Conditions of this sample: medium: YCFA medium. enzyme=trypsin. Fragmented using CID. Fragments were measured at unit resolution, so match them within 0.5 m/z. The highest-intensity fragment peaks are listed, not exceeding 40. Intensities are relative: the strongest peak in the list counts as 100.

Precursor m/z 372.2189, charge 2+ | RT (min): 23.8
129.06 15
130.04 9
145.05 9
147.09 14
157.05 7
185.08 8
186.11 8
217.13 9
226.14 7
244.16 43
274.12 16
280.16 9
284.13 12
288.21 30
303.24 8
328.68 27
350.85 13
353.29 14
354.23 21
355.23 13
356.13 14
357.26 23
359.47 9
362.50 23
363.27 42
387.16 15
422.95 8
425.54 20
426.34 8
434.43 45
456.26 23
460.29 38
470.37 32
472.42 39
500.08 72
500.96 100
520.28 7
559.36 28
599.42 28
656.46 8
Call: SGEIIPK - 99%
PTMs: none | Formula: C33H58N8O11 | Share of listed intensity explained: 32% | Bonds covered: 6 of 6 | Neutral mass: 742.423 Da | Residues the ladder does not order: none
Identified fragments: 129.06 is y1-H2O+ | 145.05 is b2+ | 147.09 is y1+ | 226.14 is y2-H2O+ | 244.16 is y2+ | 274.12 is b3+ | 328.68 is y6++ | 357.26 is y3+ | 363.27 is precursor-H2O++ | 387.16 is b4+ | 470.37 is y4+ | 599.42 is y5+ | 656.46 is y6+